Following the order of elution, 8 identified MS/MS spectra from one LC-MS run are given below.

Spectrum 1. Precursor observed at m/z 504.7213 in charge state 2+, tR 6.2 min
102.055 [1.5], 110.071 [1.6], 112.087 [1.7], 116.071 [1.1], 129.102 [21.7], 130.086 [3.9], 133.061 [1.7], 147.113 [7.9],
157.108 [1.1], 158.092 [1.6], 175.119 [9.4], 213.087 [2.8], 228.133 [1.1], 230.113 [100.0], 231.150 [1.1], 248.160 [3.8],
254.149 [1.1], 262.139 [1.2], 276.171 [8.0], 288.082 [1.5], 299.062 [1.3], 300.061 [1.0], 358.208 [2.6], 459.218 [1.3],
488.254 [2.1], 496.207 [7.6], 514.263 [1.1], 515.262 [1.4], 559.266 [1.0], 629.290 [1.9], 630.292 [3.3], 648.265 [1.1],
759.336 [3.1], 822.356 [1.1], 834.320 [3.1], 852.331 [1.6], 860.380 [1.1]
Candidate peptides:
  RLC[Carbamidomethyl]EC[Carbamidomethyl]DR (90%)
Share of listed intensity explained: 14%
Cleavages seen: 3 of 6
Residues whose order the peaks leave open: L2-E4, C5-D6
Assigned peaks:
mz,ion
102.055,imm E
112.087,imm R-NH3
157.108,y1-H2O
158.092,y1-NH3
175.119,y1
496.207,p-NH3 2+
559.266,b4
834.320,b6
852.331,y6

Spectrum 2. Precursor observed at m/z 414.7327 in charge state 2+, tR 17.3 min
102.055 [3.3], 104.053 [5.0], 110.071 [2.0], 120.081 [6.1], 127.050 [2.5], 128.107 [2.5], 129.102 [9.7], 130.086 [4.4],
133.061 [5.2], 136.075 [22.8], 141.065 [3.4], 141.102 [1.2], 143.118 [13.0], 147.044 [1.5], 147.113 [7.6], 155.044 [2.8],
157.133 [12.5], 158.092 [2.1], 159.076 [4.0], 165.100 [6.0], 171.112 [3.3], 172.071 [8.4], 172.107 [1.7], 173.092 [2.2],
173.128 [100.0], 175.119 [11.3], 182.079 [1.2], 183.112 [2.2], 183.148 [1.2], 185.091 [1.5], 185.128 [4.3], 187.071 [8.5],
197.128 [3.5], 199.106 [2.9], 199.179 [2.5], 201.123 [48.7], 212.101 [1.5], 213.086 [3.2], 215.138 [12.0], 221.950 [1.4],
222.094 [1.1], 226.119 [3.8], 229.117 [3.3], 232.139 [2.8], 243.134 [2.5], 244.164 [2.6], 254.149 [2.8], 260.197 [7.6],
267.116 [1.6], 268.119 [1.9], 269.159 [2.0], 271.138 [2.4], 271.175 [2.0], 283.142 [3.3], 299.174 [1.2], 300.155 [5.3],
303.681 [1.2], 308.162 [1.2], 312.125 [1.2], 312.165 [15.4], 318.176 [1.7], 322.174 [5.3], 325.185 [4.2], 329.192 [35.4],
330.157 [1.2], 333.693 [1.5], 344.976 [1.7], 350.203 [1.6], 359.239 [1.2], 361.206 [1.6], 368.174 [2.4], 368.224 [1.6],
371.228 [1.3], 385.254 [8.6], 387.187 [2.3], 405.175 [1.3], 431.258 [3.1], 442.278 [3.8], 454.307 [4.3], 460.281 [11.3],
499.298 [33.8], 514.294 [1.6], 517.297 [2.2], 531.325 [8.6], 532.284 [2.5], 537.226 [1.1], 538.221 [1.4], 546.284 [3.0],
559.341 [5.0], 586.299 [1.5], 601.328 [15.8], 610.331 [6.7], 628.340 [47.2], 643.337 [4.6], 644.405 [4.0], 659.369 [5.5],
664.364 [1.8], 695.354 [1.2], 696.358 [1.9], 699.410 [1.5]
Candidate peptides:
  SLEGIPGR (99%)
Share of listed intensity explained: 57%
Cleavages seen: 6 of 7
Residues whose order the peaks leave open: S1-L2
Assigned peaks:
mz,ion
102.055,imm E
143.118,int. GI-CO
158.092,y1-NH3
159.076,int. EG-CO
171.112,int. GI
173.128,a2
175.119,y1
183.112,b2-H2O
187.071,int. EG
201.123,b2
215.138,int. LE-CO
232.139,y2
243.134,int. LE
300.155,int. LEG
312.165,y3-NH3
325.185,int. GIPG
329.192,y3
387.187,b4
442.278,y4
499.298,y5
610.331,y6-H2O
628.340,y6

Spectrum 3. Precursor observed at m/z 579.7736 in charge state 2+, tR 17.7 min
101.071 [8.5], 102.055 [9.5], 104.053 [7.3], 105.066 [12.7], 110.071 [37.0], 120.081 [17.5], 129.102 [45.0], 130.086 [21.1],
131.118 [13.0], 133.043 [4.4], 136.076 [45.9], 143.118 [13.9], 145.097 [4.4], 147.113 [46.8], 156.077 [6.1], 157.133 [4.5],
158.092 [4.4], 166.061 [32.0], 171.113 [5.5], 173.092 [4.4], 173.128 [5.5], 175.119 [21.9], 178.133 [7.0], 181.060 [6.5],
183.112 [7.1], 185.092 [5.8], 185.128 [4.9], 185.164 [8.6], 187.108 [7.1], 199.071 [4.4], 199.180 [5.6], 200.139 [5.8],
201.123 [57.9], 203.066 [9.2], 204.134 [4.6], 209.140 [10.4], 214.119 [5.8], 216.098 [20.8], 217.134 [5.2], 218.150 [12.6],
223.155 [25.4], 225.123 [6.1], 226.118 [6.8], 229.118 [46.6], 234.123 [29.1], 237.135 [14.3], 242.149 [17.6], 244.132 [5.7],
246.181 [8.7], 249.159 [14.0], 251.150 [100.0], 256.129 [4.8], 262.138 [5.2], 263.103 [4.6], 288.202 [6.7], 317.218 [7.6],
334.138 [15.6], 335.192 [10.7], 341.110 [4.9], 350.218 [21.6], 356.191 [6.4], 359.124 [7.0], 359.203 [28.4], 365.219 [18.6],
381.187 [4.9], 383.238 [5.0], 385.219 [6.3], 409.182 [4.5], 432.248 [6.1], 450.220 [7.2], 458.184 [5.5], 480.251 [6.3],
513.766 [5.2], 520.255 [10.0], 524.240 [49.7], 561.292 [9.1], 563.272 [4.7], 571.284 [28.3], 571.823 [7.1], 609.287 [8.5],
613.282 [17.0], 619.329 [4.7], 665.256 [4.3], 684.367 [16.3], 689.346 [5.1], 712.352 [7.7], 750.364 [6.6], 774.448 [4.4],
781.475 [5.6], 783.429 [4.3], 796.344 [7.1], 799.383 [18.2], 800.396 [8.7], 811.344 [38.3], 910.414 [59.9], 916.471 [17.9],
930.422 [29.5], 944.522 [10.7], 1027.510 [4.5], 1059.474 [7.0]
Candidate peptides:
  VEMSVYDSTK (99%)
Share of listed intensity explained: 27%
Cleavages seen: 8 of 9
Residues whose order the peaks leave open: S8-T9
Assigned peaks:
mz,ion
102.055,imm E
104.053,imm M
129.102,y1-H2O
130.086,y1-NH3
136.076,imm Y
147.113,y1
201.123,a2
229.118,b2
335.192,y3
450.220,y4
613.282,y5
712.352,y6
799.383,y7
930.422,y8
1059.474,y9

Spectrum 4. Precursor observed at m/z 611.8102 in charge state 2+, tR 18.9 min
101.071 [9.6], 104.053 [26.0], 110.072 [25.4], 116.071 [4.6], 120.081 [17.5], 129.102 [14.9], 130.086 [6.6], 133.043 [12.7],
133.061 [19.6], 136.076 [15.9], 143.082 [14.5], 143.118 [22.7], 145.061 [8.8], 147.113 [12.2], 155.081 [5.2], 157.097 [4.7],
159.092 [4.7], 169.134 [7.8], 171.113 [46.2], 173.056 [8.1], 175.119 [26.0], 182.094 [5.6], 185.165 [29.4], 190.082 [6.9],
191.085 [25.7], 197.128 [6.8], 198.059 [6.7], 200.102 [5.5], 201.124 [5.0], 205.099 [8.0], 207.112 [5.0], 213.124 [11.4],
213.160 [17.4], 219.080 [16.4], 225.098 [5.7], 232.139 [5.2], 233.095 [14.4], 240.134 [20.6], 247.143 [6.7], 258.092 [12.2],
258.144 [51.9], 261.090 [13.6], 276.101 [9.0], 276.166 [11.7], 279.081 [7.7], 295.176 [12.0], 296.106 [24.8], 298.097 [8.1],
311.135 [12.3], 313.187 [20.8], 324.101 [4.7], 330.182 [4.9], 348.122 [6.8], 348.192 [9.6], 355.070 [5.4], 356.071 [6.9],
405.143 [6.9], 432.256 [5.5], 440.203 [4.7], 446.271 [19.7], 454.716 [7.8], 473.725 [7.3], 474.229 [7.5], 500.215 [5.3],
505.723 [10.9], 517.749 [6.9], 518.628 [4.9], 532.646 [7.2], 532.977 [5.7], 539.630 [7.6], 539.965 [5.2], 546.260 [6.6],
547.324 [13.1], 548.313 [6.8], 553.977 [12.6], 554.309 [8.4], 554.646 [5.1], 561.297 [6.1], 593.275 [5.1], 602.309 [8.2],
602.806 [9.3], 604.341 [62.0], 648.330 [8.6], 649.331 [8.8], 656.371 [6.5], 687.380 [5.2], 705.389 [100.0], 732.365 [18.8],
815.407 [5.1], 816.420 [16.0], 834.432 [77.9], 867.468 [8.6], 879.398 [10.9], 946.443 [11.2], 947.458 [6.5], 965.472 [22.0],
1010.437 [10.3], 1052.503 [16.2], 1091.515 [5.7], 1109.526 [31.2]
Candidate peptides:
  LGSMETGTGLTR (99%)
Share of listed intensity explained: 53%
Cleavages seen: 10 of 11
Residues whose order the peaks leave open: G9-L10
Assigned peaks:
mz,ion
104.053,imm M
143.118,a2
145.061,int. GS
171.113,b2
175.119,y1
191.085,int. SM-CO
219.080,int. SM
233.095,int. ME-CO
240.134,b3-H2O
258.092,int. GSM-H2O
258.144,b3
261.090,int. ME
276.101,int. GSM
276.166,y2
348.122,int. SME
405.143,int. GSME
446.271,y4
474.229,y9-H2O 2+
500.215,b5-H2O
517.749,y10-H2O 2+
546.260,y11-H2O 2+
547.324,y5
602.806,p-H2O 2+
604.341,y6
687.380,y7-H2O
705.389,y7
816.420,y8-H2O
834.432,y8
947.458,b10
965.472,y9
1052.503,y10
1091.515,y11-H2O
1109.526,y11

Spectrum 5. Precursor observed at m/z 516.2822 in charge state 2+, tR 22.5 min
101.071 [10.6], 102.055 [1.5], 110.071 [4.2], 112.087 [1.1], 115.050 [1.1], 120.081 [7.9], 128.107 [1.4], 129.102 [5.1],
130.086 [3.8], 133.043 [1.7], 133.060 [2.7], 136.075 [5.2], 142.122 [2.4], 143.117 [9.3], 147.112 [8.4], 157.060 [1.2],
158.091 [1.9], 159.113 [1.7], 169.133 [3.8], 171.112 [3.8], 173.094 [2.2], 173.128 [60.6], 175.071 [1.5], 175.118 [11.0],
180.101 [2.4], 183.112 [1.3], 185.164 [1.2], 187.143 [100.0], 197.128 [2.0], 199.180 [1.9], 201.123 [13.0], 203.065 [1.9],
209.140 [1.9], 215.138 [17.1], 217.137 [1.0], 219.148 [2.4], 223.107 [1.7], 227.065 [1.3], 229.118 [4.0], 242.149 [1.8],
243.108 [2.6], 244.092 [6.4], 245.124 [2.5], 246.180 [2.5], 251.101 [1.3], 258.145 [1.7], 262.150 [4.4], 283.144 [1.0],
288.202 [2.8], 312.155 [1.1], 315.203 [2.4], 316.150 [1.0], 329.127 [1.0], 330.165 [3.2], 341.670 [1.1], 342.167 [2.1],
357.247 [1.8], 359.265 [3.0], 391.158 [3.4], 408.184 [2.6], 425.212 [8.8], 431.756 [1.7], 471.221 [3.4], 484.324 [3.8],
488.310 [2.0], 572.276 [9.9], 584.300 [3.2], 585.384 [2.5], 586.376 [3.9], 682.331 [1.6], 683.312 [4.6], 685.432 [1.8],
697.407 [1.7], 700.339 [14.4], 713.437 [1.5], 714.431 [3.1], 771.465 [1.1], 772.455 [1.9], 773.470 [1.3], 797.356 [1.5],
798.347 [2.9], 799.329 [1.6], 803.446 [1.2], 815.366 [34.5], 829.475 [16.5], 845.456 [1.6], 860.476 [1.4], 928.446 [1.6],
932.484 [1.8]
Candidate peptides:
  VSC[Carbamidomethyl]LTNPLK (90%)
Share of listed intensity explained: 6%
Cleavages seen: 5 of 8
Residues whose order the peaks leave open: L4-N6, P7-L8
Assigned peaks:
mz,ion
129.102,y1-H2O
130.086,y1-NH3
133.043,imm C(cam)
147.112,y1
159.113,a2
329.127,b3-H2O
357.247,y3
685.432,y6
845.456,y7
932.484,y8
Apparently also in the isolation window: TLDQFYSR [z=2] - y1 175.118, b2 215.138, y2 262.150, b3 330.165, y3 425.212, y5 700.339, y6 815.366, y7 928.446

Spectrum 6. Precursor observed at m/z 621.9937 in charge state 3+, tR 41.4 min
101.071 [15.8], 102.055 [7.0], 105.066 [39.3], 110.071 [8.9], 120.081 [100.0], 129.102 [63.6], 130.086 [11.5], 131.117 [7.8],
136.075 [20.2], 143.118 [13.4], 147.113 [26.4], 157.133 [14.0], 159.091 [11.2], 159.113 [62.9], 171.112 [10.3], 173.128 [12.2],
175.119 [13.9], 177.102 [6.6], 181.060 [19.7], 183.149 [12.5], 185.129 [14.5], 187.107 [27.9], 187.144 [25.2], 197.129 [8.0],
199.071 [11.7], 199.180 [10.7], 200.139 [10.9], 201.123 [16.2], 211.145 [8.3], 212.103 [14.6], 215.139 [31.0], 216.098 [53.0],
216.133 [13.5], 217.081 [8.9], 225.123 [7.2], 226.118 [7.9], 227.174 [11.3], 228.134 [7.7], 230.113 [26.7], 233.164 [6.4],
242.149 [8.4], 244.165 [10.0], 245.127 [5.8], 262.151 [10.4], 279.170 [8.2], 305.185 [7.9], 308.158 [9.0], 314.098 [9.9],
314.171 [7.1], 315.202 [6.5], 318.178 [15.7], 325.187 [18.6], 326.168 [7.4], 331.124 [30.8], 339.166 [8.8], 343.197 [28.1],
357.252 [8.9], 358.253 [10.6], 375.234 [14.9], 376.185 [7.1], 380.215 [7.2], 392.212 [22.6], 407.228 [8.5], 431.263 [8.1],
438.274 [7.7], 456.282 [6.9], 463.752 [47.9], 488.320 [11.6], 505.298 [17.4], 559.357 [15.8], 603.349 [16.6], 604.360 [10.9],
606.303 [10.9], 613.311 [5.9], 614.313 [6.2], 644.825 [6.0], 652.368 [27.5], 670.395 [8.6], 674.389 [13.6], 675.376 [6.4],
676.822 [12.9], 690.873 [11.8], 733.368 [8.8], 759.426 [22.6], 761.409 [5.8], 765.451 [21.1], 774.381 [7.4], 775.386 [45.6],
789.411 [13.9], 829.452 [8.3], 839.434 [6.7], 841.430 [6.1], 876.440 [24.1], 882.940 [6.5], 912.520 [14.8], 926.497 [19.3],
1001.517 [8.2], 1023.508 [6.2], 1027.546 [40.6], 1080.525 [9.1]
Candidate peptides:
  VSKPPQFGFSDDALISR (99%)
Share of listed intensity explained: 26%
Cleavages seen: 13 of 16
Residues whose order the peaks leave open: P4-F7
Assigned peaks:
mz,ion
101.071,imm Q
120.081,imm F
159.113,a2
175.119,y1
187.107,b2
245.127,y2-NH3
262.151,y2
315.202,b3
375.234,y3
488.320,y4
559.357,y5
674.389,y6
775.386,y14 2+
789.411,y7
839.434,y15 2+
876.440,y8
882.940,y16 2+
1023.508,y9
1080.525,y10
Apparently also in the isolation window: SQDFLFISGTK [z=2] - y1 147.113, b2 216.098, b3 331.124, y4 392.212, y5 505.298, y6 652.368, y7 765.451, y8 912.520, y9 1027.546

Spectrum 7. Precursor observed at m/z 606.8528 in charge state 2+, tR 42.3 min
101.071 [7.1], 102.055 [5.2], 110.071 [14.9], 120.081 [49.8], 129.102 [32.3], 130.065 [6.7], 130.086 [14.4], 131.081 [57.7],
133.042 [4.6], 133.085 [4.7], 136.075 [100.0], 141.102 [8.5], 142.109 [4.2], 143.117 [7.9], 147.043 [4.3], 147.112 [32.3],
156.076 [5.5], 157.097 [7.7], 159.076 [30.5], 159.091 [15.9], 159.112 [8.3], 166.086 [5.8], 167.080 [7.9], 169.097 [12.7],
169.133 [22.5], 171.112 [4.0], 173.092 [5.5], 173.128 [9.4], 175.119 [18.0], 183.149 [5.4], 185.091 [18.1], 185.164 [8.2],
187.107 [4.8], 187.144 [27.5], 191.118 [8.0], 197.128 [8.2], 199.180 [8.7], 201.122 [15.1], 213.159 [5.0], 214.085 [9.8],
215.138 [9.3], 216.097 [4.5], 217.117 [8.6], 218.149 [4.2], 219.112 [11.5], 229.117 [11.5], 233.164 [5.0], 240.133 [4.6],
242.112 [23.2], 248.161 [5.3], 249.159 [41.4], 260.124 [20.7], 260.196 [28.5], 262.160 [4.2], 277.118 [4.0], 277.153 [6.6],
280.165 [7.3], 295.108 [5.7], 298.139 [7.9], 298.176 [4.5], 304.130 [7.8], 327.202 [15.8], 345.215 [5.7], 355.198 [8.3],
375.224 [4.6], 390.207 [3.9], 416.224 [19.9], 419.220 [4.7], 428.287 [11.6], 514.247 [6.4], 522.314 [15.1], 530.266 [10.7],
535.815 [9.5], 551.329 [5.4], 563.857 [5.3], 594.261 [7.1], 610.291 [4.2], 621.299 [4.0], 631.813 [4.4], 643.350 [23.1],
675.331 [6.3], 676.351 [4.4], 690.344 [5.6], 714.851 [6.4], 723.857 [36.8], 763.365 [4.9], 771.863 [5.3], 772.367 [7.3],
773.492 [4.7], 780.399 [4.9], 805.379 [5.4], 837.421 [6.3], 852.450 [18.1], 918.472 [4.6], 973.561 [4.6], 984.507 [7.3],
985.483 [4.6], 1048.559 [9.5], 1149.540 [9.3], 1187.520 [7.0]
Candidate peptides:
  AAPAEFVVPLAK (90%)
Share of listed intensity explained: 16%
Cleavages seen: 6 of 11
Residues whose order the peaks leave open: A4-E5, F6-V8, P9-L10
Assigned peaks:
mz,ion
102.055,imm E
120.081,imm F
129.102,y1-H2O
130.086,y1-NH3
147.112,y1
201.122,y2-NH3
218.149,y2
240.133,b3
428.287,y4
535.815,y10 2+
773.492,y7
973.561,y9

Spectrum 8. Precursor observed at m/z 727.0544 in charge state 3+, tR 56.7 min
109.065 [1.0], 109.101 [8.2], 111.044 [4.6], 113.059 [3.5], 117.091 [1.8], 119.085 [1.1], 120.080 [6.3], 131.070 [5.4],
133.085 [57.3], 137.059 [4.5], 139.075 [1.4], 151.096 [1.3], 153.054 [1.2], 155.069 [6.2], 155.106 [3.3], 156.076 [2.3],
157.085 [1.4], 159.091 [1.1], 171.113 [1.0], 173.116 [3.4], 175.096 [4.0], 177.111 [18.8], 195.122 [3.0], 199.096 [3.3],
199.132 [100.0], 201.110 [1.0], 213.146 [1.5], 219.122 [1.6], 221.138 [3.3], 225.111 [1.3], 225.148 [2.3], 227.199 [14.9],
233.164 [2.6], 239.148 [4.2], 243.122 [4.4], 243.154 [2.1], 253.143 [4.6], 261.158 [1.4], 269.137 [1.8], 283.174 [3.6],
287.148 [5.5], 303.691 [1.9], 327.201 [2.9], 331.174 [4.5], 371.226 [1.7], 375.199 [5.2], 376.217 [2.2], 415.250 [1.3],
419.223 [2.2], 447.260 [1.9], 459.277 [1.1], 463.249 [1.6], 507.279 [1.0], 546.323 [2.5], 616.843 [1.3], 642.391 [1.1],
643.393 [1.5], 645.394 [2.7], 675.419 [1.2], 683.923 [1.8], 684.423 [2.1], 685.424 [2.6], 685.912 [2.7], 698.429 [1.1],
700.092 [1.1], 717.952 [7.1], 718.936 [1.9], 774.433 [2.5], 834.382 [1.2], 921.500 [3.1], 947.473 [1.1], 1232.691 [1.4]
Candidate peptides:
  LFNMVNDLPTIFEVVAGTAK (90%)
Share of listed intensity explained: 10%
Cleavages seen: 10 of 19
Residues whose order the peaks leave open: L1-F2, M4-D7, P9-I11, G17-K20
Assigned peaks:
mz,ion
120.080,imm F
151.096,y3-H2O 2+
233.164,a2
243.154,b2-H2O
261.158,b2
375.199,b3
376.217,y4
447.260,y5
546.323,y6
616.843,y12 2+
645.394,y7
774.433,y8
834.382,b7
921.500,y9
947.473,b8
1232.691,y12

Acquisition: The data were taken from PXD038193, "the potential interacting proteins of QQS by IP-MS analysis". Biological source: Arabidopsis thaliana. The sample: material: anthers; time: flower stage 12-15; genotype: QQS overexpression (35S:QQS-Flag); extract: anti-FLAG immunoprecipitation. Proteolysis was carried out with trypsin. Peptides were fragmented with HCD and the spectra were recorded on LTQ.